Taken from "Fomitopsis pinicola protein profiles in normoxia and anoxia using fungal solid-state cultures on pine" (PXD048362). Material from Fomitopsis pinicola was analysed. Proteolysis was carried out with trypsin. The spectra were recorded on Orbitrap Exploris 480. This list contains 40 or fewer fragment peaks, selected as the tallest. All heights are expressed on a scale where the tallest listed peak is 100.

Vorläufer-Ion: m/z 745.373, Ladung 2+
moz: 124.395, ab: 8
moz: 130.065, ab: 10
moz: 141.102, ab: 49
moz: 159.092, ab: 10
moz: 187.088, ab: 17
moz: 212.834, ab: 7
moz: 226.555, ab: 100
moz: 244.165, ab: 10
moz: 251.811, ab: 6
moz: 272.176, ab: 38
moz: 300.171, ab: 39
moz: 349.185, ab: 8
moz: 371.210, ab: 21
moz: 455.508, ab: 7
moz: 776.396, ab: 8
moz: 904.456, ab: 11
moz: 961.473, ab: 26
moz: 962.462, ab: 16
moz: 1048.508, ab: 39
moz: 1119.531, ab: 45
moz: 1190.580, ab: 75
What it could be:
#1 LWAASGQNALESSR: 0.99
Calculated mass: 1488.7321 Da | Explained intensity: 58% | Cleavages seen: 7 of 13 | Observed mass: 1488.731 Da | Stretches of unproven order: L1-W2, N8-E11, S12-R14
Fragment ions:
moz: 124.395, ab: 8, id: ?
moz: 130.065, ab: 10, id: ?
moz: 141.102, ab: 49, id: ?
moz: 159.092, ab: 10, id: imm(W)
moz: 187.088, ab: 17, id: ?
moz: 212.834, ab: 7, id: ?
moz: 226.555, ab: 100, id: ?
moz: 244.165, ab: 10, id: ?
moz: 251.811, ab: 6, id: ?
moz: 272.176, ab: 38, id: a2
moz: 300.171, ab: 39, id: b2
moz: 349.185, ab: 8, id: y3
moz: 371.210, ab: 21, id: b3
moz: 455.508, ab: 7, id: ?
moz: 776.396, ab: 8, id: y7
moz: 904.456, ab: 11, id: y8
moz: 961.473, ab: 26, id: y9
moz: 962.462, ab: 16, id: ?
moz: 1048.508, ab: 39, id: y10
moz: 1119.531, ab: 45, id: y11
moz: 1190.580, ab: 75, id: y12